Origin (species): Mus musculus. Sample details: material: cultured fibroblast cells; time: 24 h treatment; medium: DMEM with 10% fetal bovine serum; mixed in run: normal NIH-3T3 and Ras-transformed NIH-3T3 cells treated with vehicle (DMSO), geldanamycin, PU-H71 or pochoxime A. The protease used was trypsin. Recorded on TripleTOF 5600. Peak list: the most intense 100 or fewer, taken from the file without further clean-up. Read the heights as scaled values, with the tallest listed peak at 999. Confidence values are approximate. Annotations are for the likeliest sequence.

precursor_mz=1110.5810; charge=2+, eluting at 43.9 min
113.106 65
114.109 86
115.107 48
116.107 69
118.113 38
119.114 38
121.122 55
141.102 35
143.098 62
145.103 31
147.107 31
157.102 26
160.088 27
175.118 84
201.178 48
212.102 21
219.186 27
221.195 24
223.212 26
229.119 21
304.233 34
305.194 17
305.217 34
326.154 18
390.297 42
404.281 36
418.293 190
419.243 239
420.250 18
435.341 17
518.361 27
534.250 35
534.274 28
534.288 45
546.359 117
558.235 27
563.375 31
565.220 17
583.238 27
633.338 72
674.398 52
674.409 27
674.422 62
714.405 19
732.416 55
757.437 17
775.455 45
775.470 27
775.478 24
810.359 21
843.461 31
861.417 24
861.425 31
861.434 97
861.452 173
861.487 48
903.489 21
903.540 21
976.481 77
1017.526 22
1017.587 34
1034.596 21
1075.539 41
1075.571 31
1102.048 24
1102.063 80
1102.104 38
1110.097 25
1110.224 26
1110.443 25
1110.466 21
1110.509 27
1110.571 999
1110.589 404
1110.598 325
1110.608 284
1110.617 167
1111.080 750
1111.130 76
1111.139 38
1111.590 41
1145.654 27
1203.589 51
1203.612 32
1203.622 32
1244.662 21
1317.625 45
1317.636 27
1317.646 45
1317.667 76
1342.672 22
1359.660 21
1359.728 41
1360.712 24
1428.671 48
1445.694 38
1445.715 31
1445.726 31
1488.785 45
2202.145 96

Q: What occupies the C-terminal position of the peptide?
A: R (arginine).

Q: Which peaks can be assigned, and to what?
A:
175.118: y1
419.243: y3
534.274: y4
633.338: y5
732.416: y6
861.452: y7
976.481: y8
1075.539: y9
1203.612: y10
1317.646: y11
1445.715: y12
418.293: b1
546.359: b2
674.409: b3
775.455: b4
903.540: b5
1359.728: b9
1488.785: b10
714.405: y6-H2O
1428.671: y12-NH3
757.437: b4-H2O
1342.672: b9-NH3
390.297: a1
518.361: a2
1102.063: precursor-NH3++
1110.589: precursor++
229.119: int EV
113.106: tag reporter
114.109: tag reporter
115.107: tag reporter
116.107: tag reporter
118.113: tag reporter
119.114: tag reporter
121.122: tag reporter
420.250: y3 13C

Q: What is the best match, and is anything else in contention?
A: [iTRAQ8plex]-LQQTQNQVDEVVDIMR - confident